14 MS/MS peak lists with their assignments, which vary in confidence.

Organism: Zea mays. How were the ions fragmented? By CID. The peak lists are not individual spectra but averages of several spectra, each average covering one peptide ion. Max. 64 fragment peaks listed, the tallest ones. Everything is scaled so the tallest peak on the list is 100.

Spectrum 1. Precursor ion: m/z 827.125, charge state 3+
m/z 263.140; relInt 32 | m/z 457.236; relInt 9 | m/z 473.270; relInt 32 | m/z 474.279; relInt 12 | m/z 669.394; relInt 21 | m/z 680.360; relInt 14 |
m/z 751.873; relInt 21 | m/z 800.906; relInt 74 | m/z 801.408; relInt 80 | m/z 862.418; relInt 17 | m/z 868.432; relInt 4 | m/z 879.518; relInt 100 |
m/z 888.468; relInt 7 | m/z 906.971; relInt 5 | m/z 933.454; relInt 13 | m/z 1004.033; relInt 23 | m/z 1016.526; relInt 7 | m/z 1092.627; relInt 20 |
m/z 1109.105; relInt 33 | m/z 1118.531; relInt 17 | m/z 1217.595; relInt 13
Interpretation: KFQTDIEAGQVGINVPIPVPLPF
Confidence in the match: probable
Labelled peaks:
mz,ion
263.140,y2 +PF
473.270,y4 +PL
669.394,y6 +PV
879.518,y8 +PI
1092.627,y10 +NV
862.418,b7
933.454,b8 +A
1118.531,b10 +GQ
1217.595,b11 +V
800.906,b15++
1004.033,b19++
1109.105,b21++ +PL
474.279,y4 isotope
801.408,b15++ isotope

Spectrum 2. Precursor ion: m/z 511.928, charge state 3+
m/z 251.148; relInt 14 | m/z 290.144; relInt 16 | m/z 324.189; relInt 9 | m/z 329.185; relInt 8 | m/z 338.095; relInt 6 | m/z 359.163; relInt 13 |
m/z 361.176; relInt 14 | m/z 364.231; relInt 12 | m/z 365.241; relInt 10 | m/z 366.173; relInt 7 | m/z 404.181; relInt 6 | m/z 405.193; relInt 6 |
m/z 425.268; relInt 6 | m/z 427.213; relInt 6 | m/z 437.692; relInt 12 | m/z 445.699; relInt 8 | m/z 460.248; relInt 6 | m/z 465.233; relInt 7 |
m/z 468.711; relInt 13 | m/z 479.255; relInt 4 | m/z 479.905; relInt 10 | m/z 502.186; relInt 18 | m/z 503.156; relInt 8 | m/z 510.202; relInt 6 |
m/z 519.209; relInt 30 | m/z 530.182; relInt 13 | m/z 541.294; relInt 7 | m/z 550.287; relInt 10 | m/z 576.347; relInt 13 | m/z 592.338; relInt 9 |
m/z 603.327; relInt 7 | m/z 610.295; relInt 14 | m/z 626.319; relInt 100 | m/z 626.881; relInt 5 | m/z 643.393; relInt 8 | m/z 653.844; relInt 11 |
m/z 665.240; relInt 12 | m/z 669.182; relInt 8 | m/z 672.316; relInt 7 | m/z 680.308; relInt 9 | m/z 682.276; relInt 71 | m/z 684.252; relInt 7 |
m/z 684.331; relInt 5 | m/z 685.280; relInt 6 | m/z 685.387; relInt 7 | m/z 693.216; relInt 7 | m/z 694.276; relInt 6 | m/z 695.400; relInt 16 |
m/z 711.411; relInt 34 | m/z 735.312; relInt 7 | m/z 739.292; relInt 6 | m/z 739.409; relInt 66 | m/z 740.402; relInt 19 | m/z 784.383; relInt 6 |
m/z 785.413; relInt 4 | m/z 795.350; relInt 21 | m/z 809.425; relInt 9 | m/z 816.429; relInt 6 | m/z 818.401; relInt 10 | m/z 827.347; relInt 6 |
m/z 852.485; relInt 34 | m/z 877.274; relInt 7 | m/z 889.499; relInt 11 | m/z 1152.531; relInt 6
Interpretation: HIIFDILYN(+0.98)NDR
Confidence in the match: uncertain
Lower-ranked matches: HIIFDILYNN(+0.98)DR, uncertain
Labelled peaks under the best match:
mz,ion
290.144,y2 +DR
404.181,y3 +N
519.209,y4 +N(+0.98)
682.276,y5 +Y
795.350,y6 +L
251.148,b2 +HI
364.231,b3 +I
626.319,b5 +FD
739.409,b6 +I
852.485,b7 +L
680.308,b11++
502.186,y4-NH3
665.240,y5-NH3
1152.531,y9-H2O
711.411,a6
740.402,b6 isotope

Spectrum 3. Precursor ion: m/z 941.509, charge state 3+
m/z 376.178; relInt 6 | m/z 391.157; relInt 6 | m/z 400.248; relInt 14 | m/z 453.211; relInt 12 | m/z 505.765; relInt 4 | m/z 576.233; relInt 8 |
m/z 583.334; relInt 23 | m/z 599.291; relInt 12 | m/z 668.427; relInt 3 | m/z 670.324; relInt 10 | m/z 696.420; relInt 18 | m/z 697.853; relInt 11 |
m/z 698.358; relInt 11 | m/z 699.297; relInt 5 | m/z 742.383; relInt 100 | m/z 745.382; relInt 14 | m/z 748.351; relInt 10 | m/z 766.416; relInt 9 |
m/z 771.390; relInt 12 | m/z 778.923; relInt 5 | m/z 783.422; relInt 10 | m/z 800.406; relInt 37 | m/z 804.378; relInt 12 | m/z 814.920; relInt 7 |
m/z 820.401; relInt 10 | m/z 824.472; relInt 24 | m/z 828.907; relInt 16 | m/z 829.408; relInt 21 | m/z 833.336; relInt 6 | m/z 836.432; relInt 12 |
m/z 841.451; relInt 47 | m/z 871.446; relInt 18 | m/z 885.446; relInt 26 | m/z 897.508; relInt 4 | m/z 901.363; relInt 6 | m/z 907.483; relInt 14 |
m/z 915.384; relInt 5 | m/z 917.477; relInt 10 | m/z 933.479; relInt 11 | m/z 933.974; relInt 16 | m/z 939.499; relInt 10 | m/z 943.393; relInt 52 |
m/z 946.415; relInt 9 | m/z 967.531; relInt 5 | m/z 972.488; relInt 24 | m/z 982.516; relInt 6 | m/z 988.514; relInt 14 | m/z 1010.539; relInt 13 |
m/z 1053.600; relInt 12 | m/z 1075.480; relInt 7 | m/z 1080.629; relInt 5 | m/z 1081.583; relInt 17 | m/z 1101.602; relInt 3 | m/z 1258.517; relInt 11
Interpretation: IVADALLQDAAGQQFDLIVVPGGMPGVK
Confidence in the match: probable
Labelled peaks:
mz,ion
400.248,y4
742.383,y8
841.451,y9 +V
1053.600,y11 +IV
778.923,y15++
871.446,y17++ +GQ
583.334,b6
696.420,b7 +L
824.472,b8 +Q
939.499,b9 +D
1010.539,b10 +A
1081.583,b11 +A
933.479,y19-H2O++
933.974,y19-NH3++
668.427,a7
376.178,internal FDL
391.157,internal QFD

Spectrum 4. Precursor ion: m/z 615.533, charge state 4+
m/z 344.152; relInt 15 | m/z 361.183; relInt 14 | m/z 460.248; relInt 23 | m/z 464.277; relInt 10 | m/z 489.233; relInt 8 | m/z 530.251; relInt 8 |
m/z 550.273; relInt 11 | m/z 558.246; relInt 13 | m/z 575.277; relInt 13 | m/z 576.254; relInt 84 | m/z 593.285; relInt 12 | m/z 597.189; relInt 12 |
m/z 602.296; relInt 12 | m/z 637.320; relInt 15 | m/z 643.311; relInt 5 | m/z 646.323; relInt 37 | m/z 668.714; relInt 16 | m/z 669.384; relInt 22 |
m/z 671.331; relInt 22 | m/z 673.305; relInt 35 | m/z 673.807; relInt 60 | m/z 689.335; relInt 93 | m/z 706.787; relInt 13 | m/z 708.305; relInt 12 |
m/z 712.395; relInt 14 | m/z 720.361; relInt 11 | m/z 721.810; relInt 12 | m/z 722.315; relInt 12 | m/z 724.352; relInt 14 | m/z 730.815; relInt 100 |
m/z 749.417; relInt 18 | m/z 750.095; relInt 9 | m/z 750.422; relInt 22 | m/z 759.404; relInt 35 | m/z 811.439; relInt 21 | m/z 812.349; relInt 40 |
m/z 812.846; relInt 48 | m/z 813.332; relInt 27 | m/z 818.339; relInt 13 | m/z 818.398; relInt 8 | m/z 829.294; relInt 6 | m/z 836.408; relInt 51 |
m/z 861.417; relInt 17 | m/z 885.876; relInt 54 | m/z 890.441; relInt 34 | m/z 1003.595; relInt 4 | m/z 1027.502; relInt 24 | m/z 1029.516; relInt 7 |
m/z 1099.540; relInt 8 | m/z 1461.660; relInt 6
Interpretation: KDSTSGLFYDC(+57.02)SAHMLWVGER
Confidence in the match: secure
Labelled peaks:
mz,ion
361.183,y3 +GER
460.248,y4 +V
646.323,y5 +W
759.404,y6 +L
890.441,y7 +M
1027.502,y8 +H
593.285,y10++ +SA
673.305,y11++ +C(+57.02)
730.815,y12++ +D
812.349,y13++ +Y
885.876,y14++ +F
576.254,b6
689.335,b7 +L
836.408,b8 +F
344.152,y3-NH3
721.810,y12-H2O++
722.315,y12-NH3++
558.246,b6-H2O
671.331,b7-H2O
818.398,b8-H2O
812.846,y13++ isotope

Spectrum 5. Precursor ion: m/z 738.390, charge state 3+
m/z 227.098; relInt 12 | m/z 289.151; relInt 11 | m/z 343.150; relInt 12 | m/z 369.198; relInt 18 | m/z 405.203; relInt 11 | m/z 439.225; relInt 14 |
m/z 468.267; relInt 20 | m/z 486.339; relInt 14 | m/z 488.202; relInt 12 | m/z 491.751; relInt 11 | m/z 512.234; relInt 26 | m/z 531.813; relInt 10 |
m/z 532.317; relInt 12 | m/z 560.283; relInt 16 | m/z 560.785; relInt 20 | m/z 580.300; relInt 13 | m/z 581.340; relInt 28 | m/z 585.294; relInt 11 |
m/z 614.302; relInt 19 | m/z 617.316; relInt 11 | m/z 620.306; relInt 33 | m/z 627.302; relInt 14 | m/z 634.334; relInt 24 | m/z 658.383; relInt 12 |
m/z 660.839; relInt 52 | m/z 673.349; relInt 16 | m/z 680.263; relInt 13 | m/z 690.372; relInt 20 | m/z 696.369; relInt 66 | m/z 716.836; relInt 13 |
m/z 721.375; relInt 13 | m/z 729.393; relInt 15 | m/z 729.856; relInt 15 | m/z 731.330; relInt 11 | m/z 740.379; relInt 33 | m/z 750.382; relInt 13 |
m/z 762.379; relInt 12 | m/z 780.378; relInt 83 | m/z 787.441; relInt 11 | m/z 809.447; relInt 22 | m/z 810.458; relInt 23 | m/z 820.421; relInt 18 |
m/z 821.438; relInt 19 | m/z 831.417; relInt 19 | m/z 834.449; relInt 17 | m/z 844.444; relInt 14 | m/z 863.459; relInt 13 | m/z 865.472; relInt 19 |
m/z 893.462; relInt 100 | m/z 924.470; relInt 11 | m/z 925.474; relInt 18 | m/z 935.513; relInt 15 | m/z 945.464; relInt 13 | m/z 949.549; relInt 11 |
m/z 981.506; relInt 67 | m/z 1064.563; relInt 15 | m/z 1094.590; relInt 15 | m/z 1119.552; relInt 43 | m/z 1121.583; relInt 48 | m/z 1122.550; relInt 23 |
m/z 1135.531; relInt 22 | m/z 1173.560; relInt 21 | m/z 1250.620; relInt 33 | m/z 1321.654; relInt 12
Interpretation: LEIHESALPELGDLDIVGHR
Confidence in the match: secure
Labelled peaks:
mz,ion
369.198,y3 +GHR
468.267,y4 +V
581.340,y5 +I
696.369,y6 +D
809.447,y7 +L
924.470,y8 +D
981.506,y9 +G
1094.590,y10 +L
660.839,y12++ +PE
780.378,b7
893.462,b8 +L
1119.552,b10 +PE
560.283,b10++
762.379,b7-H2O
750.382,b14-H2O++
865.472,a8
227.098,internal PE
512.234,internal PELGD
560.785,b10++ isotope
810.458,y7 isotope

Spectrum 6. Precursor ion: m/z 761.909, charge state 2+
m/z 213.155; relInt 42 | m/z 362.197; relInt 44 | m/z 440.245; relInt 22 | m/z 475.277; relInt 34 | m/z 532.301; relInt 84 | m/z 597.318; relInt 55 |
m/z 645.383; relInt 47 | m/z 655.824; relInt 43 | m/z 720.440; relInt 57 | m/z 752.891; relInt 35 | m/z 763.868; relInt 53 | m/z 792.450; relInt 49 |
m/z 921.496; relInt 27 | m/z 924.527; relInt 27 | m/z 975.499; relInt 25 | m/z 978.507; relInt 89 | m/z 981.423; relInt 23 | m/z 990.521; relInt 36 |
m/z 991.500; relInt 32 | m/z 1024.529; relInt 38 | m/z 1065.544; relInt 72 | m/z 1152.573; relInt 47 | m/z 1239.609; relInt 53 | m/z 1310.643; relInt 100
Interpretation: IVASSSGEFLGITNK
Confidence in the match: secure
Labelled peaks:
mz,ion
362.197,y3 +TNK
475.277,y4 +I
532.301,y5 +G
645.383,y6 +L
792.450,y7 +F
921.496,y8 +E
978.507,y9 +G
1065.544,y10 +S
1152.573,y11 +S
1239.609,y12 +S
1310.643,y13 +A
655.824,y13++
213.155,b2 +IV
991.500,b10
440.245,b5-H2O
752.891,precursor-H2O++

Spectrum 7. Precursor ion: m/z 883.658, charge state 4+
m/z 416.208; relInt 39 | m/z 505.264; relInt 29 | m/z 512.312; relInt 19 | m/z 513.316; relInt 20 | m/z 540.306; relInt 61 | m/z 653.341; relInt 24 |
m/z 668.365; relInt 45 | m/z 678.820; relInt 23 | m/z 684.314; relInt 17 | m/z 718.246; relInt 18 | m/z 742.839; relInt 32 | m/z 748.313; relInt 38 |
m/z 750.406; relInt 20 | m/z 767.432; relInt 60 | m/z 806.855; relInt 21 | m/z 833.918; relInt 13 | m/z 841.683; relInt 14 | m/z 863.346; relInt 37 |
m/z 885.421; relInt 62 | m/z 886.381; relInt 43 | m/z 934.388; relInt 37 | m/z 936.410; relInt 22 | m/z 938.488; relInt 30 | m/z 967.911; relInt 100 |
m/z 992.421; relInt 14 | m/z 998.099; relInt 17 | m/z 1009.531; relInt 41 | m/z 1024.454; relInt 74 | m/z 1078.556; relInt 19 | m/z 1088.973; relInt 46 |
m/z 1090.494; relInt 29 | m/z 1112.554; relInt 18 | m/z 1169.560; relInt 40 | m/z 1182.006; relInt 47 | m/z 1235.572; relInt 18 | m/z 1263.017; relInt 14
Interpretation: IGQAGIQVGNAC(+57.02)WELYC(+57.02)LEHGIQADGQM(+15.99)PGDK
Confidence in the match: probable
Labelled peaks:
mz,ion
416.208,y4
748.313,y7 +GQM(+15.99)
863.346,y8 +D
934.388,y9 +A
886.381,y16++
967.911,y17++ +Y
1024.454,y18++ +L
1088.973,y19++ +E
1182.006,y20++ +W
841.683,y21+++ +C(+57.02)
998.099,y26+++
540.306,b6
668.365,b7 +Q
767.432,b8 +V
938.488,b10 +GN
1009.531,b11 +A
1169.560,b12 +C(+57.02)
1235.572,b22++
684.314,y7-CH4SO
750.406,b8-NH3
512.312,a6

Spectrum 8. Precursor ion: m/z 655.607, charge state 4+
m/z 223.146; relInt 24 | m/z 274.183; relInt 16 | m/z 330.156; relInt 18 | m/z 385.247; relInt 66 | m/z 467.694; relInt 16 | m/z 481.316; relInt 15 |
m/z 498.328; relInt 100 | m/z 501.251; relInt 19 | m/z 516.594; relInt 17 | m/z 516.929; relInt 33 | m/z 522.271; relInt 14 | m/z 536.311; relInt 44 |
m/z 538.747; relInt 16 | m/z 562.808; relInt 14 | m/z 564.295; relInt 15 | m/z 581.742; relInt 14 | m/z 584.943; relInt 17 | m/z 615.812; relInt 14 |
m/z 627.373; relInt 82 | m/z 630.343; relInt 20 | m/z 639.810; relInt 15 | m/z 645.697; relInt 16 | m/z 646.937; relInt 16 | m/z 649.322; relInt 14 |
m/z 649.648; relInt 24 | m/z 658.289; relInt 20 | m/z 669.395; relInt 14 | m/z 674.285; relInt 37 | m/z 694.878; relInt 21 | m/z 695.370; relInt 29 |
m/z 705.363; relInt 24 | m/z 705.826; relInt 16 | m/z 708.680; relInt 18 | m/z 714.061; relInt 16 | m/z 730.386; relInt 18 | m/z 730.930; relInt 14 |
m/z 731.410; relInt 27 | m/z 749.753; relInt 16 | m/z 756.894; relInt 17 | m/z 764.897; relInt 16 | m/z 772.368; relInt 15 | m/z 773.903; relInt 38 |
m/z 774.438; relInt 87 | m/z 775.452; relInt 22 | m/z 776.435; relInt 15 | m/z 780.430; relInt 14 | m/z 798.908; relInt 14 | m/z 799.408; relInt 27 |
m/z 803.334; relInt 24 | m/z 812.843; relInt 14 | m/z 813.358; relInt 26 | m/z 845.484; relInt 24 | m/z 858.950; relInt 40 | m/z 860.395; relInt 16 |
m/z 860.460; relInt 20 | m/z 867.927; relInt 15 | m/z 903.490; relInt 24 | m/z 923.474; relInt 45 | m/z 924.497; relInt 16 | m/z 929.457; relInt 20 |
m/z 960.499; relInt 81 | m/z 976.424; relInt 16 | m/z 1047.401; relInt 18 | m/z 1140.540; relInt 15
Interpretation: IHPENLHLHSPLASLGEFELPLR
Confidence in the match: probable
Labelled peaks:
mz,ion
385.247,y3 +PLR
498.328,y4 +L
627.373,y5 +E
774.438,y6 +F
903.490,y7 +E
960.499,y8 +G
764.897,y14++
694.878,b12++
730.386,b13++ +A
773.903,b14++ +S
858.950,b16++ +LG
923.474,b17++ +E
481.316,y4-NH3
223.146,a2
695.370,b12++ isotope
775.452,y6 isotope

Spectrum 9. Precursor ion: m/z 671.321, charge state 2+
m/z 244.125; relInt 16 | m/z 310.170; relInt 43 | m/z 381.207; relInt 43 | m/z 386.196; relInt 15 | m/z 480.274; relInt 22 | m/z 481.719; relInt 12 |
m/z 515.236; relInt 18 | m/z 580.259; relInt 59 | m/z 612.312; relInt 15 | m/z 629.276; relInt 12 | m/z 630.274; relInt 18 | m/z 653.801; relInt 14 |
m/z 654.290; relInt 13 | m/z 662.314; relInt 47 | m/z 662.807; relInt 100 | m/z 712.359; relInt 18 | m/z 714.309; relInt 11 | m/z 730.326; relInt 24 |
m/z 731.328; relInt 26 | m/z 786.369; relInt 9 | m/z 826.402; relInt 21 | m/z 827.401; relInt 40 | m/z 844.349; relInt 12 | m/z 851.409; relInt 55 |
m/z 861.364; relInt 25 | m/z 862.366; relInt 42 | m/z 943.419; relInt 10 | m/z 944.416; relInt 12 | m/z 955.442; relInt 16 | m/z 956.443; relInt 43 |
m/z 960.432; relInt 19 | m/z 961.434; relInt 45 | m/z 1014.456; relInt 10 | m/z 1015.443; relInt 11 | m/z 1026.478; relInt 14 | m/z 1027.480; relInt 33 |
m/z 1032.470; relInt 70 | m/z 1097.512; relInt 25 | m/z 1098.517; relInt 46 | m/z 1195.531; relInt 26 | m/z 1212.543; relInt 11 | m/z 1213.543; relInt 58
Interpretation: KDAAEN(+0.98)TMVAYK
Confidence in the match: secure
Labelled peaks:
mz,ion
310.170,y2 +YK
381.207,y3 +A
480.274,y4 +V
712.359,y6 +TM
827.401,y7 +N(+0.98)
956.443,y8 +E
1027.480,y9 +A
1098.517,y10 +A
1213.543,y11 +D
244.125,b2 +KD
386.196,b4 +AA
630.274,b6 +EN(+0.98)
731.328,b7 +T
862.366,b8 +M
961.434,b9 +V
1032.470,b10 +A
1195.531,b11 +Y
714.309,b7-NH3
844.349,b8-H2O
943.419,b9-H2O
944.416,b9-NH3
1014.456,b10-H2O
1015.443,b10-NH3
662.314,precursor-H2O++
662.807,precursor-NH3++

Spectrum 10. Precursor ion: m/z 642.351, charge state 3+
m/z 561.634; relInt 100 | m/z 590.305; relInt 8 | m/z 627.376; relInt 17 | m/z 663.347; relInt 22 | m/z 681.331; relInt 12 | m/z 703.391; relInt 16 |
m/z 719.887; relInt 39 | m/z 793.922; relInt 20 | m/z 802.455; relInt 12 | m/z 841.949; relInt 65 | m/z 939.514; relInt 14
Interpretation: LEPFIADTVHVLNESIK
Confidence in the match: probable
Labelled peaks:
mz,ion
590.305,y5
703.391,y6 +L
802.455,y7 +V
939.514,y8 +H
663.347,y12++
719.887,y13++ +I
841.949,y15++ +PF
561.634,y15+++

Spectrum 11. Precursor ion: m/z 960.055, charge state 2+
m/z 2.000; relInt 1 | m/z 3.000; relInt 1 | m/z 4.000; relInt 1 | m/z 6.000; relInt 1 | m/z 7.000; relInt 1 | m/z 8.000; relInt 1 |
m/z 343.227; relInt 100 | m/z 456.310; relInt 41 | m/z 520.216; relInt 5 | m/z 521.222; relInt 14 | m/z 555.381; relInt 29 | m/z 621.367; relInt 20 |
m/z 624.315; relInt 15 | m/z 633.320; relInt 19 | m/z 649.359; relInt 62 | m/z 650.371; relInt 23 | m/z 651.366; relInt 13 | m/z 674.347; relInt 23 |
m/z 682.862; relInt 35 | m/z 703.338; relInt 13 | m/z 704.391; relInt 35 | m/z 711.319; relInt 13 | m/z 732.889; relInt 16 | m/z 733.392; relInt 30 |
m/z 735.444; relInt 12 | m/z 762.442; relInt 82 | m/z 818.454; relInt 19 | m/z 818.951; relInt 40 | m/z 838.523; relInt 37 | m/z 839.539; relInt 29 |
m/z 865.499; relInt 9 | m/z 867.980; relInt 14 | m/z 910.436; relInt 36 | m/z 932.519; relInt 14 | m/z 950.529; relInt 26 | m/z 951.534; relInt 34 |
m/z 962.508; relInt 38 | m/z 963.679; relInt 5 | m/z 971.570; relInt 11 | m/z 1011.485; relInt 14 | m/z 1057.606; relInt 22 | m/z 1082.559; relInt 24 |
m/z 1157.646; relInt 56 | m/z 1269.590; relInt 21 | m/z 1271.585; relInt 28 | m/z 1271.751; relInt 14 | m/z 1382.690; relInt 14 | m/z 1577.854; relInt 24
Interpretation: LAVIDHITSMPSVVIPVK
Confidence in the match: secure
Labelled peaks:
mz,ion
343.227,y3 +PVK
456.310,y4 +I
555.381,y5 +V
838.523,y8 +PSV
1157.646,y11 +TSM
704.391,y13++ +HI
818.454,y15++ +ID
867.980,y16++ +V
649.359,b6
762.442,b7 +I
950.529,b9 +TS
633.320,b12++ +MPS
682.862,b13++ +V
932.519,b9-H2O
624.315,b12-H2O++
621.367,a6
951.534,precursor-NH3++
650.371,b6 isotope
651.366,b6 2nd isotope
839.539,y8 isotope

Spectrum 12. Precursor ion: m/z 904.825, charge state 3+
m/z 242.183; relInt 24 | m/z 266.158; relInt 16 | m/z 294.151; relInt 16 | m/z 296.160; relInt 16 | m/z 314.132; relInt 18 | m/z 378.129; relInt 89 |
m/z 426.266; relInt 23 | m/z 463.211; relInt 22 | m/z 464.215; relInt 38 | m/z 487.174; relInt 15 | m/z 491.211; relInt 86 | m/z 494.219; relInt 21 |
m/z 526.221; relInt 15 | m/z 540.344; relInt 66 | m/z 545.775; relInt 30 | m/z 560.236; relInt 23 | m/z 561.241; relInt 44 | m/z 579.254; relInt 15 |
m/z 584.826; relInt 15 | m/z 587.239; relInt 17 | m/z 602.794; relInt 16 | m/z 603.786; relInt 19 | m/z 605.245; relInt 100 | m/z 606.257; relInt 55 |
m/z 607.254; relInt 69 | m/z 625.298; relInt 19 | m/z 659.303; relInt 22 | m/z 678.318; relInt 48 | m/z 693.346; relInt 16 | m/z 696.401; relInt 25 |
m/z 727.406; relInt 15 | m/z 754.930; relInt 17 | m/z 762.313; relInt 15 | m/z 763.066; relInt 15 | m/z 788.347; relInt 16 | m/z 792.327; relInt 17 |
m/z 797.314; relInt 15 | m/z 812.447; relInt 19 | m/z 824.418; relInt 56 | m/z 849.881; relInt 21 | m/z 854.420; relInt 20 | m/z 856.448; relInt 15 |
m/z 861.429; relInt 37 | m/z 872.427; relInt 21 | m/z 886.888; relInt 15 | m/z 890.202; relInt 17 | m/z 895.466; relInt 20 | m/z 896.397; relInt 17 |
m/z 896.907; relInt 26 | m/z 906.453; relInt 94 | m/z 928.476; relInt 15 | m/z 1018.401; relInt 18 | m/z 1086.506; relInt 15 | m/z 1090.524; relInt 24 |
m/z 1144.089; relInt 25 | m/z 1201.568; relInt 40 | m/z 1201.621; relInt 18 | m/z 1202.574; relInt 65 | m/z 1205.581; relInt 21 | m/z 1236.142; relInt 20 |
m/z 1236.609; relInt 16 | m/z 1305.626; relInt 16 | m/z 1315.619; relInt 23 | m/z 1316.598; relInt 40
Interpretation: KLPSPGFQIEVVLVDYDGSQPAKPK
Confidence in the match: probable
Labelled peaks:
mz,ion
540.344,y5
812.447,y8 +GSQ
545.775,y10++ +YD
1205.581,y11 +D
1144.089,y21++
1236.142,y23++ +PS
824.418,y23+++
242.183,b2 +KL
426.266,b4 +PS
727.406,b7 +PGF
696.401,b13-NH3++

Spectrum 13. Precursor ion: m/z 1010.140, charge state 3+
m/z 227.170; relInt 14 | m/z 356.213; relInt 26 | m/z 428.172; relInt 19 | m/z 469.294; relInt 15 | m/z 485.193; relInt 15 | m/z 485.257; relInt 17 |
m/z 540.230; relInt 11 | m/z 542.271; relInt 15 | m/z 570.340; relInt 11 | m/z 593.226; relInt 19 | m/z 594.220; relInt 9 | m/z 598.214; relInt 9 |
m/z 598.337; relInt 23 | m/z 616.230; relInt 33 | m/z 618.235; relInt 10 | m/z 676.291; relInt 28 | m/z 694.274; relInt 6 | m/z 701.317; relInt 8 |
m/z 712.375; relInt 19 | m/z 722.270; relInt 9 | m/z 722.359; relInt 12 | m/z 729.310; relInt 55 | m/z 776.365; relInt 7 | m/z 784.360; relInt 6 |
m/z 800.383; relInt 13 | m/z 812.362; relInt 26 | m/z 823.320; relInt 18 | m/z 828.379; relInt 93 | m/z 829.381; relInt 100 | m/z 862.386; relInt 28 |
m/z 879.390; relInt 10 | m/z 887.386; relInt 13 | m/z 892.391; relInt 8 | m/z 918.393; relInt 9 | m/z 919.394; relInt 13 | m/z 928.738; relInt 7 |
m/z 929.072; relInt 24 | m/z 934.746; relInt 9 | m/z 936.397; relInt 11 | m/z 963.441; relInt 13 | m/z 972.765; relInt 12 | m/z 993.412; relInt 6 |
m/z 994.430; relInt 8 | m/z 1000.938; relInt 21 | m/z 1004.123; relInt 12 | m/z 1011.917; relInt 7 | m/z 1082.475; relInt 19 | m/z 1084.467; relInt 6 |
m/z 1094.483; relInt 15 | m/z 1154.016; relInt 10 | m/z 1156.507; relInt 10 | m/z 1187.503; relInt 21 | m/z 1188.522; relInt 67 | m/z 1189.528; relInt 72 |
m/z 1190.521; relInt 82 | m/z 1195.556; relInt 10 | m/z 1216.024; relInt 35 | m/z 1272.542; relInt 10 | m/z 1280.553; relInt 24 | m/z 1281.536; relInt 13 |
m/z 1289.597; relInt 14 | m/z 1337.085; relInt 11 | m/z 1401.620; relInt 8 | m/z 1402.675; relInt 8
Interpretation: ILELEGGESLDVDAHDVFDHDPDLYSK
Confidence in the match: probable
Labelled peaks:
mz,ion
722.359,y6
887.386,y15++
994.430,y17++ +DV
1094.483,y19++ +SL
1187.503,y21++ +GE
1216.024,y22++ +G
1280.553,y23++ +E
1337.085,y24++ +L
1401.620,y25++ +E
934.746,y25+++
227.170,b2 +IL
356.213,b3 +E
469.294,b4 +L
598.337,b5 +E
712.375,b7 +GG
1154.016,b21++
570.340,a5
1004.123,precursor-H2O+++
485.257,internal LELE

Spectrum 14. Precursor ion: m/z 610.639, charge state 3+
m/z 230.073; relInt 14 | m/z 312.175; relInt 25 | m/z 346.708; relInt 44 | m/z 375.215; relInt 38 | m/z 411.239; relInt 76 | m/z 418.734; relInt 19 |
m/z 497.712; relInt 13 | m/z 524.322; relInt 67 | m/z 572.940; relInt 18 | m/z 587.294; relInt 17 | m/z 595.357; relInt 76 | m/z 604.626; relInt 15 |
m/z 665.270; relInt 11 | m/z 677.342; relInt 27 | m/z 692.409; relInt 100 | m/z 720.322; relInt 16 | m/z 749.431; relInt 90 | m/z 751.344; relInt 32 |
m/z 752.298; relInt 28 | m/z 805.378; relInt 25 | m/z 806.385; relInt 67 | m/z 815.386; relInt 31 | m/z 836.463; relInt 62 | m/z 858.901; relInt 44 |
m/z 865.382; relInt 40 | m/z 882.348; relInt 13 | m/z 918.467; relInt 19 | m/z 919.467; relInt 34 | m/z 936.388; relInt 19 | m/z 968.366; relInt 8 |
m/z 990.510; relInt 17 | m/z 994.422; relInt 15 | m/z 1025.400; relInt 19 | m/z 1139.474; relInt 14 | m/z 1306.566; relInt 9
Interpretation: ISKEEYDESGPAIVHR
Confidence in the match: secure
Labelled peaks:
mz,ion
312.175,y2 +HR
411.239,y3 +V
524.322,y4 +I
595.357,y5 +A
692.409,y6 +P
346.708,y6++
749.431,y7 +G
375.215,y7++
836.463,y8 +S
418.734,y8++
751.344,y13++
815.386,y14++ +K
858.901,y15++ +S
572.940,y15+++
587.294,b5
865.382,b7 +YD
994.422,b8 +E
497.712,b8++
1306.566,b12
806.385,y14-H2O++
604.626,precursor-H2O+++